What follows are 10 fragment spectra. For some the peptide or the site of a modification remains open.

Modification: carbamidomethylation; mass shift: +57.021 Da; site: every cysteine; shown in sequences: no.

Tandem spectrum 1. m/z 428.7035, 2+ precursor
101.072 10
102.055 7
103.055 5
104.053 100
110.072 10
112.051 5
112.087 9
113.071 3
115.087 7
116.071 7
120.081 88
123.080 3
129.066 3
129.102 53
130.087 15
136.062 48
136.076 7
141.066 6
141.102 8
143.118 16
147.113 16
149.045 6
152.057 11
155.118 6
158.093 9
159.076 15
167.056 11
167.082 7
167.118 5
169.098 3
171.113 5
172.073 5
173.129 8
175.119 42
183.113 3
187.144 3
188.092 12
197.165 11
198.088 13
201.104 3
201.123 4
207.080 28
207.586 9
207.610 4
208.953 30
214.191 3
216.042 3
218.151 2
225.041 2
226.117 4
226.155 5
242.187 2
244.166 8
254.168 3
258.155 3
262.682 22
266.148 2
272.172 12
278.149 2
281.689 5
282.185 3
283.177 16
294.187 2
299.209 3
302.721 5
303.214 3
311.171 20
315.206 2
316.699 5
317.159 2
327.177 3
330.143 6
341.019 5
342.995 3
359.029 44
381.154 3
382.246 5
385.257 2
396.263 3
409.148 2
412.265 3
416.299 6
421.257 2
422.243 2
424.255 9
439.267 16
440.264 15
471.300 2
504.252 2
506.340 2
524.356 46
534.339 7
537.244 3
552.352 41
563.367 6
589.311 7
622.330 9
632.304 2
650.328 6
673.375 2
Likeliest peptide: KIGT(ph)GIMG
Assignment confidence: 99%
PTMs: phosphorylation on T4
Formula: C33H62N9O13PS
Share of listed intensity explained: 20%
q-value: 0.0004
Order not shown by the fragments: K1-I2, T4-G5, M7-G8
Marked peaks: 207.080 y2 +MG | 242.187 b2 +KI | 299.209 b3 +G | 537.244 b5 +T(ph)G | 650.328 b6 +I | 282.185 b3-17 | 382.246 b4-98 | 439.267 b5-98 | 552.352 b6-98 | 214.191 a2 | 622.330 a6 | 104.053 imm M

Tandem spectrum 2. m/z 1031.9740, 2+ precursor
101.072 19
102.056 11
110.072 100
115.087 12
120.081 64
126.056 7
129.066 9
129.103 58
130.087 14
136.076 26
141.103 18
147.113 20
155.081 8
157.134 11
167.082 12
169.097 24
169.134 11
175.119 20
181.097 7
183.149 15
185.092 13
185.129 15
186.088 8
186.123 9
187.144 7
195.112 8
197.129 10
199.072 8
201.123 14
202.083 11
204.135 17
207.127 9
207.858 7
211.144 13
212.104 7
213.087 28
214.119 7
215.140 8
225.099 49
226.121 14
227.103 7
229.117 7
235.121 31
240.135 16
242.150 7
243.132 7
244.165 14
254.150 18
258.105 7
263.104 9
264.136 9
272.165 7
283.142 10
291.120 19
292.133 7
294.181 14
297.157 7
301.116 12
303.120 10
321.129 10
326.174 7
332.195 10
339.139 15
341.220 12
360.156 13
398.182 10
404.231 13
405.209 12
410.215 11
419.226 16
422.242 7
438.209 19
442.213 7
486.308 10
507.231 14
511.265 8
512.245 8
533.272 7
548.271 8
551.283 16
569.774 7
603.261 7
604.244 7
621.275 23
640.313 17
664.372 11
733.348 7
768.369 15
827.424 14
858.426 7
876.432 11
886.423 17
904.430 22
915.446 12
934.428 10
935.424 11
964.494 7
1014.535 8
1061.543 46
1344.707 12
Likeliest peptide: HSNVS(ph)NPSVPHYLEQFK
Assignment confidence: 95%
PTMs: phosphorylation on S5
Formula: C89H132N25O30P
Share of listed intensity explained: 48%
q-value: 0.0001
Order not shown by the fragments: H1-S2, S5-N6, P7-V9
Marked peaks: 147.113 y1 +K | 294.181 y2 +F | 422.242 y3 +Q | 551.283 y4 +E | 664.372 y5 +L | 827.424 y6 +Y | 964.494 y7 +H | 1061.543 y8 +P | 1344.707 y11 +PSV | 225.099 b2 +HS | 339.139 b3 +N | 438.209 b4 +V | 129.103 y1-18 | 130.087 y1-17 | 404.231 y3-18 | 405.209 y3-17 | 533.272 y4-18 | 321.129 b3-18 | 507.231 b5-98 | 621.275 b6-98 | 904.430 b9-98 | 569.774 b11-98(2+) | 410.215 a4 | 398.182 int. PHY | 511.265 int. PHYL | 640.313 int. PHYLE | 768.369 int. PHYLEQ | 101.072 imm Q | 102.056 imm E | 110.072 imm H | 120.081 imm F | 136.076 imm Y

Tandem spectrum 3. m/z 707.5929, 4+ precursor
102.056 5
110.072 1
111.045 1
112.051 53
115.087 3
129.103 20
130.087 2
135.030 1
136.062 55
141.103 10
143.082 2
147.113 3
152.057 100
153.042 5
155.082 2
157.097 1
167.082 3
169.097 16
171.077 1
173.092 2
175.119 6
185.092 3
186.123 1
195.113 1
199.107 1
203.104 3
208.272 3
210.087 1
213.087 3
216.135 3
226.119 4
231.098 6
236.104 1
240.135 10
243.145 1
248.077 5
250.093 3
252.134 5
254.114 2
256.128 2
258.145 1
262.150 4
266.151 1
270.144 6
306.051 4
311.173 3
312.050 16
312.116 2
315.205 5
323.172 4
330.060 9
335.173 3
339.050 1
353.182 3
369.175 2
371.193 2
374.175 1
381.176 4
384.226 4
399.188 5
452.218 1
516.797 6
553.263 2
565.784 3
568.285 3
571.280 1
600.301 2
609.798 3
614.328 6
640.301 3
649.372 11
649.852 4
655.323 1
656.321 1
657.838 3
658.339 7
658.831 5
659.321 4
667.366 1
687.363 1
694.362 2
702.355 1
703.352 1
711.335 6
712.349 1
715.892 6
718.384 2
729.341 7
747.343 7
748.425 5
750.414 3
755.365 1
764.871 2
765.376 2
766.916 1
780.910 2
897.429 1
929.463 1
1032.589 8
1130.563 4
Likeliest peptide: EKEEAAAPAATETPATEPASKPPAS(ph)PAK
Assignment confidence: 90%
PTMs: phosphorylation on S25
Formula: C118H192N31O47P
Share of listed intensity explained: 21%
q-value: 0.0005
Order not shown by the fragments: E1-K2, E3-A7, P8-A9, A10-T13, P14-E17, P18-K21, P22-S25, P26-A27
Marked peaks: 147.113 y1 +K | 315.205 y3 +PA | 747.343 y7 | 374.175 y7(2+) | 1130.563 y11 | 565.784 y11(2+) | 764.871 y15(2+) | 258.145 b2 +EK | 729.341 b7 | 897.429 b9 +PA | 129.103 y1-18 | 130.087 y1-17 | 384.226 y4-98 | 649.372 y7-98 | 1032.589 y11-98 | 516.797 y11-98(2+) | 715.892 y15-98(2+) | 240.135 b2-18 | 369.175 b3-18 | 185.092 b3-18(2+) | 711.335 b7-18 | 102.056 a1 | 765.376 y15(2+) 13C

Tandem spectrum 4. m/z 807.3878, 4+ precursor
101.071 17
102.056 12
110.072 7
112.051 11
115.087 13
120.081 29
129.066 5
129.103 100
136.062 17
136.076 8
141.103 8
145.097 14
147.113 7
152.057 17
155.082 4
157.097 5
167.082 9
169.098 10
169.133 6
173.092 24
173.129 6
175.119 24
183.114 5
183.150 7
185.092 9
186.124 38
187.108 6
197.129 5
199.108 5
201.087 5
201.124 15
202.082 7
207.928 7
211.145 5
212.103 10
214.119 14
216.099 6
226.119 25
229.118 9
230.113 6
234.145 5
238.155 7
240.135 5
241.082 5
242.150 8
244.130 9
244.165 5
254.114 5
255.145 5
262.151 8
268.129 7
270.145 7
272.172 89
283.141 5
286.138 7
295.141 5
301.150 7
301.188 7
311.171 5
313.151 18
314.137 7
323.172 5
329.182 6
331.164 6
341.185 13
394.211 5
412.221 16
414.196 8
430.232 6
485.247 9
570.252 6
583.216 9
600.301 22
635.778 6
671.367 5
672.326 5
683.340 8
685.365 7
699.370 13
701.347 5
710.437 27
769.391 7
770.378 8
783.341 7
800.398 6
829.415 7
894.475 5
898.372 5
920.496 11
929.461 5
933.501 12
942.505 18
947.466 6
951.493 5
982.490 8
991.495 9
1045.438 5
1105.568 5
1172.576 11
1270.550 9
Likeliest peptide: TAASVPSSSLQVPSTQSSIQPQFDSLGSS(ph)PR
Assignment confidence: 75%
Lower-ranked matches: TAASVPSSSLQVPSTQSSIQPQFDSLGS(ph)SPR, probability 10%
Marked peaks (top candidate): 175.119 y1 +R | 272.172 y2 +P | 783.341 y7 | 898.372 y8 +D | 1045.438 y9 +F | 1270.550 y11 +PQ | 635.778 y11(2+) | 173.092 b2 +TA | 244.130 b3 +A | 331.164 b4 +S | 430.232 b5 +V | 701.347 b8 +PSS | 255.145 y2-17 | 485.247 y5-98 | 685.365 y7-98 | 800.398 y8-98 | 947.466 y9-98 | 1172.576 y11-98 | 155.082 b2-18 | 226.119 b3-18 | 313.151 b4-18 | 412.221 b5-18 | 683.340 b8-18 | 145.097 a2 | 212.103 int. AAS-18 | 230.113 int. AAS | 268.129 int. PST-18 | 286.138 int. PST | 311.171 int. SLQ-18 | 329.182 int. SLQ | 414.196 int. PSTQ | 600.301 int. PSSSLQ | 101.071 imm Q | 120.081 imm F

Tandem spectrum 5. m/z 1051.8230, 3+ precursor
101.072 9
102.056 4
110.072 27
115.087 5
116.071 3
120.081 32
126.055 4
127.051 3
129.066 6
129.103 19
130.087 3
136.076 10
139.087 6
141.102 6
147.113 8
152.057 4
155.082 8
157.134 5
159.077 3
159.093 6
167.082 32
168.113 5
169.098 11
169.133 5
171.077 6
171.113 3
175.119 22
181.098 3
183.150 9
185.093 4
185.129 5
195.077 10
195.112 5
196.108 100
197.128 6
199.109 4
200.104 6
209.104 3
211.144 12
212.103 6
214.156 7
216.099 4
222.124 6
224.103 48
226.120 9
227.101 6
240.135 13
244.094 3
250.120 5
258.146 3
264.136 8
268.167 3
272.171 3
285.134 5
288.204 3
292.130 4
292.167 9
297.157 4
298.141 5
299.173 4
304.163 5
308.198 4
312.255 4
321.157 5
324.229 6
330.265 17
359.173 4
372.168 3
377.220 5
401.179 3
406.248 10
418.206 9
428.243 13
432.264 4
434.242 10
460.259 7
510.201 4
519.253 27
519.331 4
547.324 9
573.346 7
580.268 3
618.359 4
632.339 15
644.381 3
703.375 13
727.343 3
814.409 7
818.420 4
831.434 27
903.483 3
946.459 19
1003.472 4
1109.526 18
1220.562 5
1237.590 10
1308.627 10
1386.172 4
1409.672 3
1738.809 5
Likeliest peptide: TS(ph)PPLLANWAHFTNNTAQYDQAITNER
Assignment confidence: 90%
Lower-ranked matches: T(ph)SPPLLANWAHFTNNTAQYDQAITNER, probability 5%
PTMs: phosphorylation on S2
Formula: C135H202N39O47P
Share of listed intensity explained: 35%
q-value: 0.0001
Order not shown by the fragments: T1-F12, T13-N15
Marked peaks (top candidate): 175.119 y1 +R | 304.163 y2 +E | 418.206 y3 +N | 519.253 y4 +T | 632.339 y5 +I | 703.375 y6 +A | 831.434 y7 +Q | 946.459 y8 +D | 1109.526 y9 +Y | 1237.590 y10 +Q | 1308.627 y11 +A | 1409.672 y12 +T | 1738.809 y15 +TNN | 401.179 y3-17 | 814.409 y7-17 | 1220.562 y10-17 | 1386.172 y24-17(2+) | 171.077 b2-98 | 299.173 int. LAN | 308.198 int. PPL | 324.229 int. PLL | 372.168 int. ANW | 101.072 imm Q | 102.056 imm E | 110.072 imm H | 120.081 imm F | 136.076 imm Y | 159.093 imm W

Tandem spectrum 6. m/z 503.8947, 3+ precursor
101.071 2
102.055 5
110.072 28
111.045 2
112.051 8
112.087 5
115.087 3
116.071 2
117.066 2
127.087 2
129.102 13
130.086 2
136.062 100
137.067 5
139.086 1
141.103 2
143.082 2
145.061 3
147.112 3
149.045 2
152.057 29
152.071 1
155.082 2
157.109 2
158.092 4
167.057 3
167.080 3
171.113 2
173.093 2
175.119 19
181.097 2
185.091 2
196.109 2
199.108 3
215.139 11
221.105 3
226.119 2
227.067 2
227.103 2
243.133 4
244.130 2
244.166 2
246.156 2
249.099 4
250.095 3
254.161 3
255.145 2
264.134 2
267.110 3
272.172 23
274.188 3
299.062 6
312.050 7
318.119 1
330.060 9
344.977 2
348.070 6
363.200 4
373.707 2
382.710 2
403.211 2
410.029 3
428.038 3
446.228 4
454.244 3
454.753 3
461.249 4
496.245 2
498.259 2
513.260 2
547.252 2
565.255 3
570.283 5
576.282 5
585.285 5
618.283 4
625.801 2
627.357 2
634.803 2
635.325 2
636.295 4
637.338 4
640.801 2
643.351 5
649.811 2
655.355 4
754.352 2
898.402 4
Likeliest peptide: LEGSPEQSRSS(ph)PR
Assignment confidence: 55%
Lower-ranked matches: LEGSPEQS(ph)RSSPR, probability 15%; LEGS(ph)PEQSRSSPR, probability 10%; LEGSPEQSRS(ph)SPR, probability 5%
Marked peaks (top candidate): 175.119 y1 +R | 272.172 y2 +P | 243.133 b2 +LE | 157.109 y1-18 | 158.092 y1-17 | 254.161 y2-18 | 255.145 y2-17 | 513.260 y9-98(2+) | 585.285 y11-98(2+) | 649.811 y12-98(2+) | 215.139 a2 | 101.071 imm Q | 102.055 imm E | 112.087 imm R-17

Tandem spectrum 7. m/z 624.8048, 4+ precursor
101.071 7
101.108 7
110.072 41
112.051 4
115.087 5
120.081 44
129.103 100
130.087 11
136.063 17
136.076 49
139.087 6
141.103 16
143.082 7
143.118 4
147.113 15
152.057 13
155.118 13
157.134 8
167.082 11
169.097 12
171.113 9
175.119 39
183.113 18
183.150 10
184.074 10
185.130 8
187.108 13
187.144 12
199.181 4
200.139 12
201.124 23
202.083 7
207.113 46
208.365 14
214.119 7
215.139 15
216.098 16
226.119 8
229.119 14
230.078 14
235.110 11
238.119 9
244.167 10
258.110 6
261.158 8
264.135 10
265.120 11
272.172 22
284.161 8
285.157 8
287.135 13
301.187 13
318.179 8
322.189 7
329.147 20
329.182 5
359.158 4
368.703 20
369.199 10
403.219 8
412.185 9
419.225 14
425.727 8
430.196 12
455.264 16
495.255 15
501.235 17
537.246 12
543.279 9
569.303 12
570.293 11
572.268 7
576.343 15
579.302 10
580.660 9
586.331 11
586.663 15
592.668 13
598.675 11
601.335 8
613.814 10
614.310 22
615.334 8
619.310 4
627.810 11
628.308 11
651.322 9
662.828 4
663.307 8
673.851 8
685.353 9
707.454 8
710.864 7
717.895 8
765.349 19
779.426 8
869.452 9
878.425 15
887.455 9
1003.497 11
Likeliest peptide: ITDAAAAAVNDVTNALANTS(ph)LTGNK
Assignment confidence: 75%
Lower-ranked matches: ITDAAAAAVNDVTNALANT(ph)SLTGNK, probability 10%; other, probability 15%
Marked peaks (top candidate): 147.113 y1 +K | 261.158 y2 +N | 318.179 y3 +G | 419.225 y4 +T | 215.139 b2 +IT | 543.279 b6 | 614.310 b7 +A | 685.353 b8 +A | 129.103 y1-18 | 130.087 y1-17 | 601.335 y6-98 | 887.455 y9-98 | 187.144 a2 | 101.108 imm K

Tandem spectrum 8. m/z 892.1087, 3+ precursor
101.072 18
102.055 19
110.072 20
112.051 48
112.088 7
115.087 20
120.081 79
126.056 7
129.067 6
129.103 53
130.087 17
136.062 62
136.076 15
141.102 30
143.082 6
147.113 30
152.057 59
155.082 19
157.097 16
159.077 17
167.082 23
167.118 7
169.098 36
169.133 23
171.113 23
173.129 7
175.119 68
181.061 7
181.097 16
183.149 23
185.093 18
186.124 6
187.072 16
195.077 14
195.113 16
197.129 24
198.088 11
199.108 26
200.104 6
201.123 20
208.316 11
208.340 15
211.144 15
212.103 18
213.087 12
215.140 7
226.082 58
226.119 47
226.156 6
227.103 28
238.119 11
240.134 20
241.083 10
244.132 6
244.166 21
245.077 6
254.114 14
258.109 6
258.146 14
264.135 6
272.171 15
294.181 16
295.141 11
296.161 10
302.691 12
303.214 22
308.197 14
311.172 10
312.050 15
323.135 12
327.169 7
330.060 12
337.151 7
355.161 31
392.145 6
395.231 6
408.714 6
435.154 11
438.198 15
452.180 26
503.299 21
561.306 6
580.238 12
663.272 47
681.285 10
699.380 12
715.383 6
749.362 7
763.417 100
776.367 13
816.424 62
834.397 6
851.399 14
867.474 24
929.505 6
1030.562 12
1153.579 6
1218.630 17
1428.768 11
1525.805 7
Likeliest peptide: (ac)-S(ph)NPEQTLGVTPPISTTLPTDAEKR
Assignment confidence: 90%
PTMs: acetylation on the N-terminus and phosphorylation on S1
Formula: C111H185N30O44P
Share of listed intensity explained: 32%
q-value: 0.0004
Order not shown by the fragments: S1-T10, P12-I13, S14-T15, P18-D20, A21-E22
Marked peaks: 175.119 y1 +R | 303.214 y2 +K | 503.299 y4 +AE | 816.424 y7 +PTD | 408.714 y7(2+) | 929.505 y8 +L | 1030.562 y9 +T | 1218.630 y11 +ST | 1428.768 y13 +PI | 1525.805 y14 +P | 763.417 y14(2+) | 226.082 b2-98 | 323.135 b3-98 | 452.180 b4-98 | 580.238 b5-98 | 681.285 b6-98 | 851.399 b8-98 | 240.134 int. GVT-18 | 258.146 int. GVT | 296.161 int. TPP | 308.197 int. PPI | 337.151 int. PEQ-18 | 355.161 int. PEQ | 395.231 int. VTPP | 101.072 imm Q | 102.055 imm E | 112.088 imm R-17

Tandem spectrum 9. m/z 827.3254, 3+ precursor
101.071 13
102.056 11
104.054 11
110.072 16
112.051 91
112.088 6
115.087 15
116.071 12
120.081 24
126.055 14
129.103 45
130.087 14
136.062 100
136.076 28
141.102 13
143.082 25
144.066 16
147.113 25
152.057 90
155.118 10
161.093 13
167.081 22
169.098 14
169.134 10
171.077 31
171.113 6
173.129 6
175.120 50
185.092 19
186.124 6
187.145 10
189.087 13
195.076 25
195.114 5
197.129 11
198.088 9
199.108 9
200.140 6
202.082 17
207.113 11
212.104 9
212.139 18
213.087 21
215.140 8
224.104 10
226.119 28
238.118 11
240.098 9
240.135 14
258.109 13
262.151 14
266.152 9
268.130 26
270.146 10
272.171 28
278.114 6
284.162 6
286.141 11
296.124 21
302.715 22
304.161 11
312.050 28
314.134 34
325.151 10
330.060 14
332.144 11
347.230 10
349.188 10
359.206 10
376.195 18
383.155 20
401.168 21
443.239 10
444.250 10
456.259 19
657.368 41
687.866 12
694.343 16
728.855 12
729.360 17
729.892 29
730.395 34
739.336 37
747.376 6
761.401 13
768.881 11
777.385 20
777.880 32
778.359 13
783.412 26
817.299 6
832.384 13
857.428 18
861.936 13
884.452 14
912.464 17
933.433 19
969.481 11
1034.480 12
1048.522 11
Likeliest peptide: KADDDDNEMSIS(ph)PTGS(ph)PAINSR
Assignment confidence: 65%
Lower-ranked matches: KADDDDNEMS(ph)ISPTGS(ph)PAINSR, probability 20%; other, probability 15%
Marked peaks (top candidate): 175.120 y1 +R | 262.151 y2 +S | 376.195 y3 +N | 657.368 y6 +PAI | 200.140 b2 +KA | 783.412 y8-98 | 884.452 y9-98 | 102.056 imm E | 104.054 imm M | 112.088 imm R-17

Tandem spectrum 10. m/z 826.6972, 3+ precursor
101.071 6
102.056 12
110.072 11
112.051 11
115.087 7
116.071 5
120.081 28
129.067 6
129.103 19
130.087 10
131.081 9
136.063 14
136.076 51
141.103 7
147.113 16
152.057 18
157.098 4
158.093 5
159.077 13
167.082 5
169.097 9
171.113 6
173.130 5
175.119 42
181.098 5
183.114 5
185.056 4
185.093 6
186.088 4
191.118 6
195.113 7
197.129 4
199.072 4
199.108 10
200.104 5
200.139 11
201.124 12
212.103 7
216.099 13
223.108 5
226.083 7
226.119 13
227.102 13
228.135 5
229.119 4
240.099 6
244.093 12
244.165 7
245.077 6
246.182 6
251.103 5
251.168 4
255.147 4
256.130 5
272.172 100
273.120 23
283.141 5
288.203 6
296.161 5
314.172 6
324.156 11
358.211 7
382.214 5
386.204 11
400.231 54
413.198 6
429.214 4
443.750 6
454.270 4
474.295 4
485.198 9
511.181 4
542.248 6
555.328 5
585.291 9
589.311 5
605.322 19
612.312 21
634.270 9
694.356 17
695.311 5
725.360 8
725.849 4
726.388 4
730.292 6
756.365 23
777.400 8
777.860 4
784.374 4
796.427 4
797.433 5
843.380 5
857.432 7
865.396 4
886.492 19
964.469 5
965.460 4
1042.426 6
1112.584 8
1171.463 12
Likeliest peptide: NENTQS(ph)RDDEPPEPTVDEVVK
Assignment confidence: 45%
Lower-ranked matches: NENT(ph)QSRDDEPPEPTVDEVVK, probability 45%
Marked peaks (top candidate): 147.113 y1 +K | 246.182 y2 +V | 173.130 y3(2+) +V | 474.295 y4 +E | 886.492 y8 | 443.750 y8(2+) | 1112.584 y10 +PE | 605.322 y11(2+) +P | 244.093 b2 +NE | 129.103 y1-18 | 130.087 y1-17 | 226.083 b2-18 | 1042.426 b9-98 | 1171.463 b10-98 | 216.099 a2 | 101.071 imm Q | 102.056 imm E

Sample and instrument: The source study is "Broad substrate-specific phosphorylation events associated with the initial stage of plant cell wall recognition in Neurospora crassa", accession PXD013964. The sample was sourced from Neurospora crassa. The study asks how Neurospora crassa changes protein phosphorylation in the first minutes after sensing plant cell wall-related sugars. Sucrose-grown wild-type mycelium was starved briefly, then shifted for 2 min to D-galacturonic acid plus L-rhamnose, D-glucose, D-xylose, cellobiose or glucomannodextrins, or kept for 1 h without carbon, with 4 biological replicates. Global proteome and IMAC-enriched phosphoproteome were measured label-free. The proteins were cleaved with trypsin. The instrument used was Q Exactive.